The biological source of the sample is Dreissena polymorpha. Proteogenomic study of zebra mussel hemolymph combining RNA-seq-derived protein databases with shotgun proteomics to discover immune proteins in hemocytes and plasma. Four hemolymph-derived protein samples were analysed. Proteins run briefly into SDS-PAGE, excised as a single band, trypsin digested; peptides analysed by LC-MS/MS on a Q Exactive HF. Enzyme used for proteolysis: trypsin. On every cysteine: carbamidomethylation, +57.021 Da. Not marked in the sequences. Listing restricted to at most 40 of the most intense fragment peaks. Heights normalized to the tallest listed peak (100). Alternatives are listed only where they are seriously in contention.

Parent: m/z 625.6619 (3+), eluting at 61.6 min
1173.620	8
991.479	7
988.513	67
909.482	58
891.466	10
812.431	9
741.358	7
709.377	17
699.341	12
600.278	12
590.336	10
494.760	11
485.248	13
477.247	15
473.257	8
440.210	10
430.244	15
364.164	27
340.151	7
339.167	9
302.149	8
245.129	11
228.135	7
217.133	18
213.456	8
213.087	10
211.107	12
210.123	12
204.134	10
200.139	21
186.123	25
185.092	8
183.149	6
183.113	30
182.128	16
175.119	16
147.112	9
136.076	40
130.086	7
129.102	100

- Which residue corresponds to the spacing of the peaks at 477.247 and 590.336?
  With a residue mass of 113.084, leucine or isoleucine (L/I) matches the gap of 113.089.

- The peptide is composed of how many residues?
  It contains 17 residues.

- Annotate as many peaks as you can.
  - y1-H2O, 129.102
- y1-NH3, 130.086
- y1, 147.112
- y2-H2O, 186.123
- a2, 200.139
- y2, 204.134
- b2-H2O, 210.123
- b2-NH3, 211.107
- b2, 228.135
- internal PFG, 302.149
- b3-H2O, 339.167
- b3-NH3, 340.151
- y3, 364.164
- internal PFGK, 430.244
- b4-H2O, 440.210
- y4, 477.247
- y9(2+), 494.760
- y5, 590.336
- y13(2+), 709.377
- b7-H2O, 741.358
- y8, 891.466
- y9, 988.513
- y11, 1173.620

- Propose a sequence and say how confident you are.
  QVETPFGKPSDVLLCGK
P(correct): 99%

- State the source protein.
  S-methyl-5'-thioadenosine phosphorylase (DPMN_177106, A0A9D4IHI9), residues 27 to 43.